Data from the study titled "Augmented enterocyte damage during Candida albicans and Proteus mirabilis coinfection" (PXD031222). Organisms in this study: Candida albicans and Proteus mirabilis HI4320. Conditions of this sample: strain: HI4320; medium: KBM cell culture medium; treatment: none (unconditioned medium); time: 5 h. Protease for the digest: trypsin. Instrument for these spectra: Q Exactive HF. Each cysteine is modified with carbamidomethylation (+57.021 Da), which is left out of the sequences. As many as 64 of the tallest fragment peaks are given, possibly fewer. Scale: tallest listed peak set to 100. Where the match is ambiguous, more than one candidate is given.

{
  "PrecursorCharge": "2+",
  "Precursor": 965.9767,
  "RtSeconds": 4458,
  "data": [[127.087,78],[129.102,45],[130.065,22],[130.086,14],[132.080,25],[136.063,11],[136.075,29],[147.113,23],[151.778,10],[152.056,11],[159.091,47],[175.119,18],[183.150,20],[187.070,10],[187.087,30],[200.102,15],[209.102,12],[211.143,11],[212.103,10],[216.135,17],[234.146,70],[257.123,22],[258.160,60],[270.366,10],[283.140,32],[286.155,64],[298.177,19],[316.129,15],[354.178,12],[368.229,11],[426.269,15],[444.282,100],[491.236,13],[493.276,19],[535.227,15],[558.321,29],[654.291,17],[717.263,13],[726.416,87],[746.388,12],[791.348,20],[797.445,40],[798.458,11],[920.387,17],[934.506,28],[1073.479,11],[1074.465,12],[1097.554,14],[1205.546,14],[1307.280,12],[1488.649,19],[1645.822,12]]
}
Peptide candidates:
1. VWEGAQYYHAPANPLSK (near certain, 98%)
Mods: none; Molecular formula: C90H127N23O25; Precursor mass error: +0.8 ppm; Intensity explained: 72%; Backbone bonds with an ion: 9 of 16; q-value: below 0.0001
Labelled peaks: {"129.10": "y1-H2O", "130.09": "y1-NH3", "136.08": "imm. Y", "147.11": "y1", "159.09": "imm. W", "183.15": "internal-PL-CO", "187.07": "internal-EG", "200.10": "internal-AQ", "209.10": "internal-HA", "211.14": "internal-PL", "212.10": "internal-NP", "216.14": "y2-H2O", "234.15": "y2", "257.12": "internal-GAQ", "258.16": "a2", "283.14": "internal-PAN", "286.16": "b2", "298.18": "internal-PLS", "316.13": "internal-WE", "354.18": "internal-APAN", "426.27": "y4-H2O", "444.28": "y4", "493.28": "internal-PANPL", "535.23": "internal-YYHA", "558.32": "y5", "654.29": "b6-NH3", "726.42": "y7", "797.45": "y8", "934.51": "y9", "1097.55": "y10", "1205.55": "b10", "1645.82": "y15"}